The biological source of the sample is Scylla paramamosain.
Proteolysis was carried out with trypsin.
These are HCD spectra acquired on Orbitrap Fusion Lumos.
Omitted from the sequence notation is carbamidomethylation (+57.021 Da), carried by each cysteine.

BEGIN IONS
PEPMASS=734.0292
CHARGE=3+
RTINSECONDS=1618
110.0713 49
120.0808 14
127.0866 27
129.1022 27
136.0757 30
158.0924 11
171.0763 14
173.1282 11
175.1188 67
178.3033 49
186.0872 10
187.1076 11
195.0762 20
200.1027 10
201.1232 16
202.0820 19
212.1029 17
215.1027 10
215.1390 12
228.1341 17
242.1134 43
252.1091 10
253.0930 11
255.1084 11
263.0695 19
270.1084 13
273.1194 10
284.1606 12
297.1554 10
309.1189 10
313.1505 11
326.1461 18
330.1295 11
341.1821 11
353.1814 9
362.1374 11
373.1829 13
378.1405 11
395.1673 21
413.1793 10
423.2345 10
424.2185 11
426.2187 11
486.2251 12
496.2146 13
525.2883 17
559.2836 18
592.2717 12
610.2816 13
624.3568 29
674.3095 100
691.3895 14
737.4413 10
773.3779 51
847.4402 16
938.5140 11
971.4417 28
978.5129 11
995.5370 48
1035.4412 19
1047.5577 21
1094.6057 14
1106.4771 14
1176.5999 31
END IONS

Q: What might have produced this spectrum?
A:
1. RTDSVDVM(ox)DAVGSNIVVNHR, 99%

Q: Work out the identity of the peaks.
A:
674.3095	b6
175.1188	y1
773.3779	b7
110.0713	H immonium
995.5370	y9
624.3568	y5
971.4417	b9-CH4SO
1035.4412	b9
559.2836	b5
525.2883	y4
228.1341	internal AVG
1094.6057	y10
1106.4771	b10
373.1829	b3
938.5140	y8
158.0924	y1-NH3
978.5129	y9-NH3
362.1374	internal DVM(ox)
426.2187	y3
737.4413	y6

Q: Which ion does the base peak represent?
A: The m/z 674.3095 peak is b6, meaning the first 6 residues (RTDSVD), charge 1+.